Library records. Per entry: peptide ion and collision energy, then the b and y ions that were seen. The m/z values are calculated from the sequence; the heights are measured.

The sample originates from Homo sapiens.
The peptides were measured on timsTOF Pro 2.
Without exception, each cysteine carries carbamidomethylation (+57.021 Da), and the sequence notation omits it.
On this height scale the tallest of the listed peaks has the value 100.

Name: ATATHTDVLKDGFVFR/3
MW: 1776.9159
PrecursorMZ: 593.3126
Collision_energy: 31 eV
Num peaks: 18
244.129 55 b3+
421.256 30 y3+
434.737 73 y7++
491.279 66 y8++
540.814 100 y9++
568.324 17 y4+
625.346 38 y5+
648.851 45 y11++
698.310 36 b7+
717.380 50 y12++
740.373 49 y6+
767.904 38 y13++
797.379 29 b8+
803.423 20 y14++
853.947 9 y15++
868.468 23 y7+
910.463 44 b9+
981.552 66 y8+

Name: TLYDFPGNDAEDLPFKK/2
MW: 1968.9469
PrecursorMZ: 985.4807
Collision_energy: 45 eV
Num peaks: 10
378.202 78 b3+
493.229 58 b4+
519.329 56 y4+
640.298 94 b5+
947.520 45 y8+
1062.547 33 y9+
1233.611 47 y11+
1330.664 100 y12+
1338.548 63 b12+
1477.732 27 y13+

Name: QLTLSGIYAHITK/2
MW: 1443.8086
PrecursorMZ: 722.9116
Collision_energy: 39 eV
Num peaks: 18
242.150 83 b2+
248.160 84 y2+
343.198 72 b3+
456.282 83 b4+
498.303 76 y4+
543.314 75 b5+
569.341 79 y5+
600.335 67 b6+
713.419 99 b7+
732.404 46 y6+
845.488 62 y7+
902.509 100 y8+
989.541 97 y9+
1084.579 63 b10+
1102.625 65 y10+
1197.663 49 b11+
1203.673 67 y11+
1316.757 33 y12+

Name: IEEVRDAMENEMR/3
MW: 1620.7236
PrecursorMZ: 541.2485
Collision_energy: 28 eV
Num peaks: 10
243.134 60 b2+
407.209 64 b7++
549.245 71 y4+
625.784 96 y10++
678.288 79 y5+
690.306 93 y11++
754.827 100 y12++
809.328 41 y6+
813.410 47 b7+
944.451 29 b8+

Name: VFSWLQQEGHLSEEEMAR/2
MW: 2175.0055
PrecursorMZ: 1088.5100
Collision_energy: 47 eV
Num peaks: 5
377.197 100 y3+
635.282 66 y5+
851.356 43 y7+
1075.521 8 b9+
1158.521 67 y10+

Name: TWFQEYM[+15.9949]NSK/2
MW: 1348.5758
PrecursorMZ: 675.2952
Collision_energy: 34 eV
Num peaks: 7
288.134 100 b2+
435.203 20 b3+
658.286 42 y5+
692.304 30 b5+
787.329 34 y6+
915.388 54 y7+
1062.456 13 y8+

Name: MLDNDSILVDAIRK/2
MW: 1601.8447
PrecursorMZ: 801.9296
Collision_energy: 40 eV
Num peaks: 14
360.159 35 b3+
474.202 60 b4+
589.229 97 b5+
602.362 100 y5+
676.261 69 b6+
701.430 50 y6+
789.345 44 b7+
814.515 43 y7+
902.429 51 b8+
927.599 41 y8+
1014.631 40 y9+
1129.658 50 y10+
1187.561 33 b11+
1358.727 28 y12+

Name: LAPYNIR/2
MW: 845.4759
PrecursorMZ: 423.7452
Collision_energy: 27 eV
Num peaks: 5
288.203 78 y2+
402.246 52 y3+
565.309 63 y4+
662.362 100 y5+
733.399 71 y6+

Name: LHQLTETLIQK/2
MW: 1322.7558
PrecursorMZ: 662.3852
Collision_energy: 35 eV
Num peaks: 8
379.209 63 b3+
602.387 83 y5+
823.431 51 b7+
832.477 62 y7+
936.515 100 b8+
945.562 76 y8+
1049.599 33 b9+
1073.620 99 y9+

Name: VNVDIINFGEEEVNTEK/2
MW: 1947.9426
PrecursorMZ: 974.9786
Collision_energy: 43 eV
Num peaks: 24
214.119 29 b2+
276.155 24 y2+
313.187 10 b3+
377.203 13 y3+
428.214 30 b4+
491.246 45 y4+
541.298 100 b5+
590.314 13 y5+
654.382 34 b6+
719.357 17 y6+
768.425 24 b7+
848.400 16 y7+
915.493 17 b8+
972.515 19 b9+
977.442 15 y8+
1034.464 39 y9+
1181.532 12 y10+
1295.575 16 y11+
1359.643 25 b12+
1408.659 27 y12+
1458.711 10 b13+
1521.743 16 y13+
1572.754 12 b14+
1636.770 2 y14+

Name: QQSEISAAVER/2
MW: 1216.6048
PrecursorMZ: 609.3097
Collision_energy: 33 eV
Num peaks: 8
473.199 24 b4+
474.267 36 y4+
545.304 42 y5+
632.336 100 y6+
745.420 35 y7+
815.389 26 b8+
874.463 17 y8+
961.495 49 y9+

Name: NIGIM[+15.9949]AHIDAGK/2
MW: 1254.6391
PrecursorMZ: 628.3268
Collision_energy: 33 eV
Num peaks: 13
228.134 50 b2+
285.156 65 b3+
390.198 62 y4+
398.240 73 b4+
503.282 56 y5+
616.312 60 b6+
640.341 77 y6+
711.378 52 y7+
753.371 59 b7+
858.414 97 y8+
981.482 100 b9+
1028.519 70 y10+
1109.541 44 b11+

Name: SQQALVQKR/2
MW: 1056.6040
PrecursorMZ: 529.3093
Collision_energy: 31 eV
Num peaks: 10
303.214 31 y2+
344.156 36 b3+
415.194 39 b4+
431.272 39 y3+
528.278 36 b5+
530.341 57 y4+
643.425 43 y5+
714.462 52 y6+
755.405 23 b7+
842.521 100 y7+

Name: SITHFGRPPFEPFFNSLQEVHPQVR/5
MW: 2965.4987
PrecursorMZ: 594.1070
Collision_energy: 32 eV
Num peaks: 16
402.246 77 y3+
439.230 46 b4+
497.267 100 b9++
499.299 17 y4+
570.801 76 b10++
586.298 64 b5+
635.322 85 b11++
636.358 50 y5+
643.320 80 b6+
683.849 98 b12++
735.426 6 y6+
757.383 58 b13++
830.917 81 b14++
864.469 62 y7+
1105.611 56 y9+
1192.643 44 y10+